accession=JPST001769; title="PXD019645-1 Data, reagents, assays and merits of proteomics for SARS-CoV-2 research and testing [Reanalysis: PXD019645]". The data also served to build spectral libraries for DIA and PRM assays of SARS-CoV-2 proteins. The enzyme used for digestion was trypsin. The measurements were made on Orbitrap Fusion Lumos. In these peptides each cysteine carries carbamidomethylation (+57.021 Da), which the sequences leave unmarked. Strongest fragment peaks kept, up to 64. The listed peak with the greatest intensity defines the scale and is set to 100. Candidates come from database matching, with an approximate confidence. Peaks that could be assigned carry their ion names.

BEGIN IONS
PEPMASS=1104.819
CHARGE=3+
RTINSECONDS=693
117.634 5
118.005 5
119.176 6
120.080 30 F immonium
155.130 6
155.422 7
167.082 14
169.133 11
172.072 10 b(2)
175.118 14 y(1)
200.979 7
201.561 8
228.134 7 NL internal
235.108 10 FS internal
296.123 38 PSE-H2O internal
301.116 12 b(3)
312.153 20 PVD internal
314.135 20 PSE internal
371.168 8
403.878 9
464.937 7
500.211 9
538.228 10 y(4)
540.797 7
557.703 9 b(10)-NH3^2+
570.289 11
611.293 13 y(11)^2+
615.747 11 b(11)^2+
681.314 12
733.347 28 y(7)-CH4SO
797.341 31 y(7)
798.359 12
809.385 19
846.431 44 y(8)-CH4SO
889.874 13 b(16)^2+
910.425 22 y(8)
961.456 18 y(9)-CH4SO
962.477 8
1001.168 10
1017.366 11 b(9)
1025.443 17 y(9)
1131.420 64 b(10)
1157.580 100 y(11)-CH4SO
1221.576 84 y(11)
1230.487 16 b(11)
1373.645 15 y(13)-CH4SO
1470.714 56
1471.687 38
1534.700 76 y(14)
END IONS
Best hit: NGEENKDDDNVFSSNLPSEPVDISTAM(ox)SER
ID confidence: fairly confident, 90%
Modified residues: oxidation on M27 | Elemental formula: C134H210N38O58S | Calculated monoisotopic mass: 3311.4372 Da | Backbone bonds with an ion: 12 of 29 | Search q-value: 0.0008 | Order taken from the database: N1-G2, E4-D9, F12-L16, P17-E19, P20-V21, S24-A26, M27-E29